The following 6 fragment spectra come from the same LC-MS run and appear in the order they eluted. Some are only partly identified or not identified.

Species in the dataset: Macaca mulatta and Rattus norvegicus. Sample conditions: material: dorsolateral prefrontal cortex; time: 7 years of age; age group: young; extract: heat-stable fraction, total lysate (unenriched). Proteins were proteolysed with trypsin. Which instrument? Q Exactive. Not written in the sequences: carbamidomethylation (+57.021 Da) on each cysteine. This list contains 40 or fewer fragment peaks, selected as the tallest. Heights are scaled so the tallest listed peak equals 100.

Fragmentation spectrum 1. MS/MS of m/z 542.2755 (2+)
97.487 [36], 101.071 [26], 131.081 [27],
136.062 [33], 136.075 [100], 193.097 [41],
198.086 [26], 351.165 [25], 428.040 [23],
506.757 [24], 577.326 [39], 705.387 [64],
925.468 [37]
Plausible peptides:
1. ASGYQSSQKK: high
Formula: C45H74N14O17
Bonds covered: 4 of 9
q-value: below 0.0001
Precursor neutral mass: 1082.536 Da
Peak labels: 101.071: imm(Q); 131.081: a2; 136.075: imm(Y); 198.086: b3-18; 506.757: y9(2+); 577.326: y5; 705.387: y6; 925.468: y8

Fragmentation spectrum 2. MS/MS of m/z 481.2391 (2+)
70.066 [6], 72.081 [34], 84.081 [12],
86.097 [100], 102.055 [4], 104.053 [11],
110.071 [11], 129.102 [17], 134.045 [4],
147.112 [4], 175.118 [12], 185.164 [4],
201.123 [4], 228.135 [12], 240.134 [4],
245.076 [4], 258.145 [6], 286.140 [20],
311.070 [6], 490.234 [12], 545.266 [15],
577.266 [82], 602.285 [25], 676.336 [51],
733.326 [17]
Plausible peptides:
1. GDIVSSNNR: very high
Formula: C37H64N14O16
Bonds covered: 4 of 8
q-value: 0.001
Precursor neutral mass: 960.464 Da
Peak labels: 72.081: imm(V); 86.097: imm(L/I); 175.118: y1; 258.145: a3; 286.140: b3; 490.234: y4; 577.266: y5; 676.336: y6

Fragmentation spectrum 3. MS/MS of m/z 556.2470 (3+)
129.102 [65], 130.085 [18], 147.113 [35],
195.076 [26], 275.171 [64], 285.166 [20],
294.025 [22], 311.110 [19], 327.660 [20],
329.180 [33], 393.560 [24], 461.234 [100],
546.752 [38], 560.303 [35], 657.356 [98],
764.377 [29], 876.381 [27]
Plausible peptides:
1. ETS(ph)PTREEPVGEQK: moderate
2. ET(ph)SPTREEPVGEQK: very low
Same sequence; the site is what is uncertain.
Precursor neutral mass: 1665.719 Da
Peak labels, taking the likeliest candidate: 129.102: y1-18; 130.085: y1-17; 147.113: y1; 275.171: y2; 327.660: b6-98(2+); 329.180: y6(2+); 461.234: y4; 560.303: y5; 657.356: y6

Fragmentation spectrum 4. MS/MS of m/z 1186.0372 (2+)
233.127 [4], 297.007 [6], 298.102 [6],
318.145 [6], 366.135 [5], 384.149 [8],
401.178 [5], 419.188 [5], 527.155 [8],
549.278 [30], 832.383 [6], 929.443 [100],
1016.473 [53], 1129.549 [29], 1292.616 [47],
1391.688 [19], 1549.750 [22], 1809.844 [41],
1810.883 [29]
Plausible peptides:
1. QADSCPYGTVYLSPPADTSWR: high
Formula: C104H151N27O35S
Bonds covered: 9 of 20
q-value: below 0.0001
Precursor neutral mass: 2370.060 Da
Peak labels: 298.102: b3-17; 318.145: PYG internal; 384.149: b4-18; 419.188: PYGT internal; 549.278: y4; 832.383: y7; 929.443: y8; 1016.473: y9; 1129.549: y10; 1292.616: y11; 1391.688: y12; 1549.750: y14; 1809.844: y16

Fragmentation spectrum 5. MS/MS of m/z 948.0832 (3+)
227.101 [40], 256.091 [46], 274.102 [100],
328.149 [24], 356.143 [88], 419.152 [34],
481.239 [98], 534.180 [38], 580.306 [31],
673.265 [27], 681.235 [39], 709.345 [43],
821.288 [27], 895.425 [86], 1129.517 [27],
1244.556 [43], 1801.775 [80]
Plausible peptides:
1. (ac)-MSVTYDDSVGVEVSSDSFWEVGNYK: high
Formula: C125H180N28O46S
Bonds covered: 6 of 24
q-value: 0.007
Precursor neutral mass: 2841.228 Da
Peak labels: 481.239: y4; 580.306: y5; 709.345: y6; 895.425: y7; 1129.517: y9; 1244.556: y10

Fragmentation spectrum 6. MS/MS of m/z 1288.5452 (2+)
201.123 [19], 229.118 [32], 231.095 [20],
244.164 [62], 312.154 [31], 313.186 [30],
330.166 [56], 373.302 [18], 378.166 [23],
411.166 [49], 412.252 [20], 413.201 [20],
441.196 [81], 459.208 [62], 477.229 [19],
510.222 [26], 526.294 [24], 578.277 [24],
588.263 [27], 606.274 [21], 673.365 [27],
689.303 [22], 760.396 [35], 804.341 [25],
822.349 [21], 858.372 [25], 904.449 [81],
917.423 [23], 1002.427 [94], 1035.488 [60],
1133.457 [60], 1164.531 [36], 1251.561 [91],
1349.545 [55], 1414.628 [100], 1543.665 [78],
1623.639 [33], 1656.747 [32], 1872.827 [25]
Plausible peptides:
1. DLTEFSELEYSEMGSSFNVS(ph)PK: very high
Formula: C109H163N24O44PS
Bonds covered: 11 of 21
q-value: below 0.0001
Precursor neutral mass: 2575.076 Da
Peak labels: 201.123: a2; 229.118: b2; 231.095: TE internal; 244.164: y2; 312.154: b3-18; 313.186: y3-98; 330.166: b3; 378.166: TEF internal; 411.166: y3; 412.252: y4-98; 441.196: b4-18; 459.208: b4; 526.294: y5-98; 578.277: a5; 588.263: b5-18; 606.274: b5; 673.365: y6-98; 760.396: y7-98; 804.341: b7-18; 822.349: b7; 858.372: y7; 904.449: y9-98; 917.423: b8-18; 1002.427: y9; 1035.488: y10-98; 1133.457: y10; 1164.531: y11-98; 1251.561: y12-98; 1349.545: y12; 1414.628: y13-98; 1543.665: y14-98; 1623.639: y14-18; 1656.747: y15-98; 1872.827: y17-98